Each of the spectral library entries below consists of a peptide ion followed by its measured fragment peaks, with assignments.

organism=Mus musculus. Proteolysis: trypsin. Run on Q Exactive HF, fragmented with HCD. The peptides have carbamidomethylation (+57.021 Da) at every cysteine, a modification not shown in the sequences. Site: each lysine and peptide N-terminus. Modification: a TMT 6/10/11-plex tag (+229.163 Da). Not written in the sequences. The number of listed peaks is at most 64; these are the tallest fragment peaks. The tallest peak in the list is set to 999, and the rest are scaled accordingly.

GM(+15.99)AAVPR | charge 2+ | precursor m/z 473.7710
140.082 142
157.108 28 y1-H2O
158.092 183 y1-NH3
175.119 354 y1
186.153 31
188.160 46
203.183 40
211.119 40
212.139 66
213.500 46
213.507 148
215.160 78
229.130 20
230.170 360 tag ion
230.176 20
239.114 41
240.098 68
246.156 19
248.181 999
248.187 76
255.145 456 y2-NH3
260.205 42
264.065 99
270.156 43
272.172 205 y2
276.143 19
287.191 73 b1
292.194 125
301.421 34
301.431 19
317.226 19
324.069 31
334.877 20
335.930 57
342.234 19
350.194 135
370.228 40 b2-CH4SO
376.276 36
387.255 48
413.271 46
428.260 77
434.227 36 b2
440.261 54
441.265 199 b3-CH4SO
441.771 539 prec-CH4SO^2
466.259 54
484.308 93
505.264 84 b3
511.298 176
512.303 631 b4-CH4SO
513.315 220 y5
557.360 49
568.320 47
570.335 66
576.301 80 b4
583.376 96
596.351 33 y6-CH4SO
611.372 214 b5-CH4SO
653.374 74
699.352 39
724.410 209
725.410 237
727.419 154
728.417 180
How sure: 0.99

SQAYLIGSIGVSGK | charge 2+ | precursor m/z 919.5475
121.762 29
123.835 32
125.404 42
136.076 59 imm. Y
137.809 32
145.446 33
145.497 32
156.468 35
169.502 33
173.150 61
175.186 33
192.612 34
200.103 34 int. QA
211.646 32
230.170 999 tag ion
230.177 63
245.902 35
248.181 179
258.726 40
282.722 33
288.805 33
289.207 71 a1
290.309 34
301.429 376
315.166 35 int. GSIG
317.203 247 b1
333.808 33
340.024 35
363.098 34
376.276 172 y1
405.085 36
406.332 36
410.562 36
417.266 128 a2
433.297 206 y2
445.261 512 b2
488.304 146 a3
516.298 526 b3
520.329 378 y3
619.397 61 y4
631.146 39
632.663 34
651.366 167 a4
676.419 275 y5
679.362 585 b4
708.829 38
725.494 125
764.451 57 a5
789.502 46 y6
792.446 479 b5
877.539 47 a6
905.528 137 b6
915.545 37 y8-H2O
933.555 233 y8
962.549 43 b7
1021.583 38 a8
1046.640 51 y9
1049.580 71 b8
1159.724 61 y10
How sure: 0.99

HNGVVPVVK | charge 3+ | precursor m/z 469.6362
132.978 22
139.021 29
169.134 661 int. VP-CO
170.121 29
171.150 23
172.072 22 int. NG
173.150 60
175.156 41
176.160 45
184.119 30 b1^2
186.153 25
188.160 34
197.129 300 int. VP
202.965 24
208.108 31
213.696 95
213.702 25
226.119 27
230.170 576 tag ion
230.177 43
241.140 371 b2^2
247.140 21
248.181 344
248.187 37
255.653 42
268.997 68
269.650 602 b3^2
279.170 22
290.182 128
296.182 43
296.197 33 int. VVP
296.674 201
301.426 41
305.187 188
306.169 22
319.184 44 b4^2
334.679 26
336.236 33 y4^2
339.234 84 a1
350.194 28
351.168 45
367.229 463 b1
376.276 638 y1
381.879 22
382.167 30
384.256 50
391.221 51
453.277 35 a2
474.342 21
475.344 999 y2
481.272 250 b2
510.299 70 a3
538.294 824 b3
574.413 374 y3
592.341 41
609.368 548 a4
637.362 530 b4
670.367 34
671.466 557 y4
708.436 63 a5
736.432 94 b5
770.533 24 y5
780.234 67
783.242 40
How sure: 0.99

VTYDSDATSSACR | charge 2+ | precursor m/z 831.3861
133.043 85 imm. C(cam)
136.076 37 imm. Y
158.092 96 y1-NH3
171.076 23
173.150 34
175.119 268 y1
176.159 42
186.153 55
188.160 72
203.060 41
227.114 23
228.098 26
230.170 999 tag ion
230.176 98
232.075 56 int. AC
237.123 75
248.181 70
274.103 25 int. SDA
275.117 38
300.112 26
301.096 32
301.243 324 a1
301.422 77
301.433 29
318.123 217 y2-NH3
329.145 28
329.238 289 b1
335.149 51 y2
380.145 29 int. TYD
386.260 44
389.160 76 y3-NH3
402.291 37 a2
406.186 48 y3
430.286 155 b2
476.192 35 y4-NH3
493.218 51 y4
563.223 32 y5-NH3
565.354 32 a3
580.250 48 y5
582.204 26
593.349 68 b3
661.327 30
681.299 40 y6
708.311 35
708.376 224 b4
734.325 50 y7-H2O
752.335 468 y7
795.409 38 b5
867.362 27 y8
910.436 310 b6
936.382 34 y9-H2O
954.394 317 y9
981.471 92 b7
1069.420 55 y10
1082.523 29 b8
1232.483 65 y11
1333.531 98 y12
1432.593 29
1486.620 42
1489.624 24
1503.635 72
1504.636 100
1506.645 69
1507.645 70
How sure: 0.99